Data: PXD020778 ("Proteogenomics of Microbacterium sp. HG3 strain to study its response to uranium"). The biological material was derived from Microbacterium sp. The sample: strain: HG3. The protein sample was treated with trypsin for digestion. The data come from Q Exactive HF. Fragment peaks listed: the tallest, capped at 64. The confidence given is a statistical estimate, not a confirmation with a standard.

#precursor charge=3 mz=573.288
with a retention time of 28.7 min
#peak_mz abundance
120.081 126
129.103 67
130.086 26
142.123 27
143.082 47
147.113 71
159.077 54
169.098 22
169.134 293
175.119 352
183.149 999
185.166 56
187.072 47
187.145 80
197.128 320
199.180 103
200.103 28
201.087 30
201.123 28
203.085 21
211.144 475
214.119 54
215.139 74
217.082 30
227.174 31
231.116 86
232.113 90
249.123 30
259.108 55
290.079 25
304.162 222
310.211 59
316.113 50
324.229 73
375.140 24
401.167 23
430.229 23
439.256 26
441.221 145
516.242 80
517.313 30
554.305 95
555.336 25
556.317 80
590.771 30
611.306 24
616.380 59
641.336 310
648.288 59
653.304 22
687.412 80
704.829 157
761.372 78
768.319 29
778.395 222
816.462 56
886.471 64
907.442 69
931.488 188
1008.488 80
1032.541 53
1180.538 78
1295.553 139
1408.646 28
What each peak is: 175.119 is y1, 304.162 is y2, 441.221 is y3, 554.305 is y4, 641.336 is y5, 778.395 is y6, 907.442 is y7, 1008.488 is y8, 1180.538 is y10, 590.771 is y10²⁺, 1295.553 is y11, 648.288 is y11²⁺, 1408.646 is y12, 704.829 is y12²⁺, 761.372 is y13²⁺, 197.128 is b2, 310.211 is b3, 169.134 is a2, 183.149 is int(PI-CO), 199.180 is int(IL-CO), 201.123 is int(SL), 211.144 is int(PI), 217.082 is int(DT), 227.174 is int(IL), 324.229 is int(PIL), 401.167 is int(LDGD), 439.256 is int(PILD), 611.306 is int(PILDGD)
Proposed peptide: VPILDGDTEHSLHER [99%]
Calculated mass: 1716.8431 Da | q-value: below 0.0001 | Precursor neutral mass: 1716.842 Da
Apparently also in the isolation window: LTDEAVQTLR, charge 2, m/z 573.31; its peaks: 215.139 is b2, 517.313 is y4, 616.380 is y5, 687.412 is y6, 816.462 is y7, 931.488 is y8